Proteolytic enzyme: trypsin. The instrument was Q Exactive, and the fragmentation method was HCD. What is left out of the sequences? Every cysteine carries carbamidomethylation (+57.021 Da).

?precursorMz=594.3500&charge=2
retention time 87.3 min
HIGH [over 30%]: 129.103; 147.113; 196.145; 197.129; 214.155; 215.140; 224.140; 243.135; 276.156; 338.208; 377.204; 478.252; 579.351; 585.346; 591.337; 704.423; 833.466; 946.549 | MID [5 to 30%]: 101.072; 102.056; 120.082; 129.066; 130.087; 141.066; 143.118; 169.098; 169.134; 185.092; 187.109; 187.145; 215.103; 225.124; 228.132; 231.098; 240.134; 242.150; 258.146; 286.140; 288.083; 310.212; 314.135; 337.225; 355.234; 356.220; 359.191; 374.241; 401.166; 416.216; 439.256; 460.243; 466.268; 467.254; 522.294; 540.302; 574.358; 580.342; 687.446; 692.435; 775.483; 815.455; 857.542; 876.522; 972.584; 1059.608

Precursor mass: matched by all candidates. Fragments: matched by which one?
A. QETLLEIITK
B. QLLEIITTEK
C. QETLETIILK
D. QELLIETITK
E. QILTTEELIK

B. Matched b and y ions stand at 1 for A, 10 for B, 1 for C, 3 for D and 5 for E.

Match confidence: 0.99
Fragment ions: 197.129 (internal-IT-H2O) | 214.155 (a2) | 478.252 (y4) | 946.549 (y8) | 243.135 (internal-LE) | 591.337 (y5) | 704.423 (y6) | 585.346 (precursor-H2O++) | 833.466 (y7) | 224.140 (b2-H2O) | 147.113 (y1) | 129.103 (y1-H2O) | 377.204 (y3) | 338.208 (b3-NH3) | 579.351 (b5-H2O) | 215.140 (internal-IT) | 276.156 (y2) | 356.220 (internal-LLE) | 242.150 (b2) | 258.146 (y2-H2O) | 466.268 (b4-H2O) | 130.087 (y1-NH3) | 815.455 (y7-H2O) | 102.056 (immonium E) | 101.072 (a1) | 225.124 (b2-NH3) | 467.254 (b4-NH3) | 692.435 (b6-H2O) | 355.234 (b3) | 337.225 (b3-H2O) | 460.243 (y4-H2O) | 231.098 (internal-TE) | 187.145 (internal-IT-CO) | 359.191 (y3-H2O)